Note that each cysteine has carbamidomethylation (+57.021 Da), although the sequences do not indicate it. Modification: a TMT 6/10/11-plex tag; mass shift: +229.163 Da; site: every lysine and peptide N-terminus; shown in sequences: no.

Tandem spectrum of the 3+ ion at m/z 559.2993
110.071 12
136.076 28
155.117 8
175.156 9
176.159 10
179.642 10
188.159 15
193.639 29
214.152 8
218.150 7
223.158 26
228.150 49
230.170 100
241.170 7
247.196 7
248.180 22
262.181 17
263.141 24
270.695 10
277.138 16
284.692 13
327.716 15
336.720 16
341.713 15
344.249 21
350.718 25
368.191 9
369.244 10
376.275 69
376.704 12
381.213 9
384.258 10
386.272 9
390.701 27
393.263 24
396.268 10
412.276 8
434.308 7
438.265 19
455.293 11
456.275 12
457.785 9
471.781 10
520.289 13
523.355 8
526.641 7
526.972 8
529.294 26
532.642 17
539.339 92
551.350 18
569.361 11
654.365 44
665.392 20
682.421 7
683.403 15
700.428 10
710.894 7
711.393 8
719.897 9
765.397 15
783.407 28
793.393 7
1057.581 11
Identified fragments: 376.28 -> y1; 539.34 -> y2; 654.37 -> y3; 783.41 -> y4; 386.27 -> b1; 193.64 -> b1^2; 277.14 -> b2^2; 390.70 -> b4^2; 765.40 -> y4-H2O; 455.29 -> b2-H3PO4; 228.15 -> b2-H3PO4^2; 284.69 -> b3-H3PO4^2; 682.42 -> b4-H3PO4; 341.71 -> b4-H3PO4^2; 520.29 -> b7-H3PO4^2; 526.64 -> precursor-H3PO4^3; 136.08 -> immonium Y; 230.17 -> whole tag; 526.97 -> precursor-H3PO4^3 M+1
Top hit: RS(ph)LNLEDYK
Conf.: 0.99
Modified residues: phosphorylation on S2; Elemental formula: C65[13C]8H121N16[15N]2O24P; Monoisotopic mass: 1674.8748 Da; Error: +0.8 ppm; Bonds covered: 7 of 8; Taxon: Homo sapiens

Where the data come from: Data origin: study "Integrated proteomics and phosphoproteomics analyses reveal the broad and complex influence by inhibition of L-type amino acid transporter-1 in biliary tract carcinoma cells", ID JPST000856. The sample was taken from Homo sapiens. Recorded for this sample: strain: KKU-213; material: biliary tract cancer cells; extract: IMAC phosphopeptide enrichment. Digested with trypsin. Instrument for these spectra: Q Exactive.